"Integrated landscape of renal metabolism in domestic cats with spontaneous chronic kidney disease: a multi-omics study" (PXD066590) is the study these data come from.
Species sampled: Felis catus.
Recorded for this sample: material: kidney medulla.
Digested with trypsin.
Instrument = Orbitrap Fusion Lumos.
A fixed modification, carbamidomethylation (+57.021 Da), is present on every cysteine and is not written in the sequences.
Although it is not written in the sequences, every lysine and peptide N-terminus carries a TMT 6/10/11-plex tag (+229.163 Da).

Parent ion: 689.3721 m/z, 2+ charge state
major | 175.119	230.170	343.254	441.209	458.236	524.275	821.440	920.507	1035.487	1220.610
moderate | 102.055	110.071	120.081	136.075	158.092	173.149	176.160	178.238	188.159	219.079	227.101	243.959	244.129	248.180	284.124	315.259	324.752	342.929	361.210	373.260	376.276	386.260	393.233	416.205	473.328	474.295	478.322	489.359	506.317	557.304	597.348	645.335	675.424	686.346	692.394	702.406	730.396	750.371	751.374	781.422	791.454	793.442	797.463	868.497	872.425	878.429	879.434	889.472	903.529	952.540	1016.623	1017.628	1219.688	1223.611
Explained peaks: {"175.119": "y1", "458.236": "y4", "557.304": "y5", "686.346": "y6", "872.425": "y7", "1035.487": "y8", "343.254": "b1", "506.317": "b2", "692.394": "b3", "821.440": "b4", "920.507": "b5", "158.092": "y1-NH3", "441.209": "y4-NH3", "315.259": "a1", "478.322": "a2", "793.442": "a4", "284.124": "PGE internal", "102.055": "immonium E", "136.075": "immonium Y", "230.170": "cleaved tag"}
Hits:
- IYWEVPGER	99%
PTMs: only the fixed ones
Chemical formula: C62[13C]4H97N14[15N]O17
Mass error: +0.4 ppm
Intensity explained: 50%
Bond coverage: 6 of 8
Protein match: Ammonium transporter Rh type B (RHBG, A0ABI7XDF3)
Residues: 519-527
Organism: Felis catus